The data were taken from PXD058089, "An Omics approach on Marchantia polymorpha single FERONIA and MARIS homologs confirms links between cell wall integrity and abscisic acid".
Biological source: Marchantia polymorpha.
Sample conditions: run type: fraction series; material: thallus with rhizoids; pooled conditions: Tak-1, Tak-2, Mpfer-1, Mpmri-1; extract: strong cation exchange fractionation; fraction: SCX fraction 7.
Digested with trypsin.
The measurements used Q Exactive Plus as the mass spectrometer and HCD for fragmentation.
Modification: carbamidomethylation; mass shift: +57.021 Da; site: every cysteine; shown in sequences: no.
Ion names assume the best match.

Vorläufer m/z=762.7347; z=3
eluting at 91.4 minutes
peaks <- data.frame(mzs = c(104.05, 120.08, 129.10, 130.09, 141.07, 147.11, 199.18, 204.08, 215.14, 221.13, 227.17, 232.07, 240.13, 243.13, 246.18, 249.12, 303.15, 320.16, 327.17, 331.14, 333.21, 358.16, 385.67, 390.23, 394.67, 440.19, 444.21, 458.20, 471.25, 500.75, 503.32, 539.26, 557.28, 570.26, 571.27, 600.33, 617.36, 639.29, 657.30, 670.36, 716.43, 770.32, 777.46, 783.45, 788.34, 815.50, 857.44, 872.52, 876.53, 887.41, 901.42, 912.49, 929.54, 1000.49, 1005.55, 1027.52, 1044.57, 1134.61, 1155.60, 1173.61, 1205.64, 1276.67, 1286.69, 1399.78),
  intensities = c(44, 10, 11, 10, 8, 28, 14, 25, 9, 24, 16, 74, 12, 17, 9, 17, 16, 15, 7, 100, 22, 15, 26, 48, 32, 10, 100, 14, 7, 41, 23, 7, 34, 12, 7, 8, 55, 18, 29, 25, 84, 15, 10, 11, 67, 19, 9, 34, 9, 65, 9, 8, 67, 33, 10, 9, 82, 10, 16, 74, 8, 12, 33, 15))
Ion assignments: 104.05: imm. M, 129.10: y1-H2O, 130.09: y1-NH3, 147.11: y1, 199.18: internal-LL-CO, 204.08: a2, 215.14: internal-LE-CO, 227.17: internal-LL, 232.07: b2, 240.13: internal-PAA, 243.13: internal-LE, 246.18: y2, 303.15: a3, 327.17: internal-PAAS, 331.14: b3, 333.21: y3, 358.16: internal-LED, 390.23: y4, 458.20: internal-PAASM, 503.32: y5, 557.28: internal-PAASMV, 600.33: y6-NH3, 617.36: y6, 639.29: b7-H2O, 657.30: b7, 716.43: y7, 770.32: b8-H2O, 788.34: b8, 815.50: y8, 872.52: y9, 887.41: b9, 929.54: y10, 1000.49: b10, 1044.57: y11, 1155.60: y12-H2O, 1173.61: y12, 1286.69: y13, 1399.78: y14
Leading candidate: CAVPAASMVLLEDGGVVNIGSVK (0.99)
PTMs: only the fixed ones; Molecular formula: C98H168N26O32S2; Precursor mass error: +2.8 ppm; Share of listed intensity explained: 74%; Backbone bonds with an ion: 18 of 22; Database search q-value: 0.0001; Source protein: Metallo-beta-lactamase domain-containing protein (AXG93_3960s1260, A0A176VJW4); Protein positions: 249-271; Measured neutral mass: 2285.182 Da; Residues the ladder does not order: C1-A2, P4-S7